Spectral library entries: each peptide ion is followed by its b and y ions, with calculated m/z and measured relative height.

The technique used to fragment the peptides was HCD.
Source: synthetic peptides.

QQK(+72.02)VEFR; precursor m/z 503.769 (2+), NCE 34
175.119	42	y1
257.124	13	b2
322.187	100	y2
375.711	7	y5(2+)
439.740	1	y6(2+)
451.230	88	y3
457.241	3	b3
550.298	98	y4
750.414	92	y5
832.420	2	b6
878.473	11	y6

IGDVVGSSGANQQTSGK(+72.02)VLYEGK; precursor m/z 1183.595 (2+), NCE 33
147.113	15	y1
171.113	10	b2
204.134	56	y2
286.140	96	b3
333.177	43	y3
385.208	40	b4
484.277	12	b5
496.240	100	y4
609.324	81	y5
708.393	43	y6
826.418	52	y15(2+)
843.421	6	b10
908.509	8	y7
965.530	32	y8
1052.562	42	y9
1153.610	49	y10
1281.668	16	y11
1409.727	8	y12
1523.770	16	y13
1651.829	18	y15
1738.861	7	y16
1882.914	21	y18

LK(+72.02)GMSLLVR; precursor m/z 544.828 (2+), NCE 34
175.119	12	y1
274.187	3	y2
314.207	12	b2
371.229	7	b3
387.271	3	y3
488.286	10	y8(2+)
500.355	3	y4
502.269	1	b4
587.388	10	y5
718.428	8	y6
775.449	100	y7
975.566	18	y8

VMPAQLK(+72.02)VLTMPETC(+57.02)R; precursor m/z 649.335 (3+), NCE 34
175.119	100	y1
231.116	42	b2
470.270	16	b8(2+)
640.349	19	b6
840.465	49	b7
939.533	29	b8

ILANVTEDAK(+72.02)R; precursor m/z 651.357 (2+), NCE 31
175.119	21	y1
227.175	71	b2
298.213	16	b3
345.674	1	y5(2+)
375.235	4	y2
396.198	1	y6(2+)
412.255	9	b4
445.733	2	y7(2+)
446.272	16	y3
502.754	1	y8(2+)
511.324	6	b5
538.273	3	y9(2+)
561.299	15	y4
594.815	2	y10(2+)
612.372	1	b6
690.342	25	y5
741.414	1	b7
791.389	100	y6
856.441	1	b8
890.458	27	y7
927.478	1	b9
1004.501	37	y8
1075.538	69	y9
1188.622	10	y10

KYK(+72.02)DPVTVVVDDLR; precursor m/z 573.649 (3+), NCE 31
175.119	76	y1
288.203	66	y2
304.158	8	b4(2+)
309.166	11	y5(2+)
352.684	10	b5(2+)
358.701	8	y6(2+)
403.230	53	y3
408.235	9	y7(2+)
452.742	11	b7(2+)
492.282	17	b3
502.277	32	b8(2+)
508.293	2	y9(2+)
518.257	58	y4
607.309	29	b4
617.325	100	y5
704.361	22	b5
716.394	83	y6
803.430	55	b6
815.462	31	y7
904.477	12	b7
916.510	22	y8
1003.546	21	b8
1102.614	1	b9

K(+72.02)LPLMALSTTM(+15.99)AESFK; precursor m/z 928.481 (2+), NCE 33
147.113	14	y1
294.181	12	y2
314.207	58	b2
381.213	26	y3
411.260	26	b3
510.256	15	y4
524.344	19	b4
581.293	18	y5
655.385	7	b5
726.422	15	b6
728.328	12	y6
771.881	17	y14(2+)
829.376	24	y7
930.424	34	y8
1017.456	100	y9
1130.540	61	y10
1201.577	78	y11
1275.669	5	b11
1332.617	75	y12
1346.706	4	b12
1445.701	13	y13
1542.754	77	y14